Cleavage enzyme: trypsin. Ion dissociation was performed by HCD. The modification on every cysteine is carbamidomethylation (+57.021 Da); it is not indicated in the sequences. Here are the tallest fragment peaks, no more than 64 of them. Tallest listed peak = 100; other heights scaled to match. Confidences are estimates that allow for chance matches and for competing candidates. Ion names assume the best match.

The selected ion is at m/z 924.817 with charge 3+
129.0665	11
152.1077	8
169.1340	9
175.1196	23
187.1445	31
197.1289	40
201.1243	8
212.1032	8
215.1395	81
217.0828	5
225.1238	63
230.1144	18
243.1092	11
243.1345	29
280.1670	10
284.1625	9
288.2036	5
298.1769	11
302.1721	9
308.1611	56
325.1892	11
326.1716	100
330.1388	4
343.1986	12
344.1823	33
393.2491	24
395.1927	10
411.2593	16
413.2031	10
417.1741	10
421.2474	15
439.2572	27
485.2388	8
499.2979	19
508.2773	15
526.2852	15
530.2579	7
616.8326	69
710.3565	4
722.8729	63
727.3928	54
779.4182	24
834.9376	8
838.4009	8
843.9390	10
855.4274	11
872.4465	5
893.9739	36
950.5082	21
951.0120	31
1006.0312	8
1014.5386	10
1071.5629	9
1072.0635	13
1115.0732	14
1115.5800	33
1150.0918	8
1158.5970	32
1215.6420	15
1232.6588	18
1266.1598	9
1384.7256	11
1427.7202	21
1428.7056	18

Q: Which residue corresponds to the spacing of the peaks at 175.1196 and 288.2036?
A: Here the gap is 113.0840, a match for leucine or isoleucine (L/I) with its residue mass of 113.0841.

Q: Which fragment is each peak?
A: {"y1+ +R": 175.1196, "y2+ +L": 288.2036, "y4+ +PN": 499.2979, "y6+ +PM": 727.3928, "y10+": 1232.6588, "y10++": 616.8326, "y12++ +PN(deam)": 722.8729, "y13++ +L": 779.4182, "y15++ +TQ": 893.9739, "y16++ +I": 950.5082, "y17++ +Q": 1014.5386, "y18++ +N": 1071.5629, "y19++ +S": 1115.0732, "y20++ +S": 1158.5970, "b2+ +EL": 243.1345, "b3+ +T": 344.1823, "b19++": 1072.0635, "y12-NH3+": 1427.7202, "y14-NH3++": 834.9376, "y17-NH3++": 1006.0312, "y20-NH3++": 1150.0918, "b2-H2O+": 225.1238, "b3-H2O+": 326.1716, "b4-H2O+": 439.2572, "b5-H2O+": 526.2852, "b8-H2O+": 855.4274, "a2+": 215.1395, "LS internal": 201.1243, "PN internal": 212.1032, "N(deam)T internal": 217.0828, "TQ internal": 230.1144, "NQ internal": 243.1092, "TLS-H2O internal": 284.1625, "TLS internal": 302.1721, "PNL internal": 325.1892, "SNQ internal": 330.1388, "QIT internal": 343.1986, "SSNQ internal": 417.1741, "y16++ 13C": 951.0120, "y19++ 13C": 1115.5800}

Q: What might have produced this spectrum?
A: ELTLSSNQITQLPN(deam)TTFRPMPNLR [99%]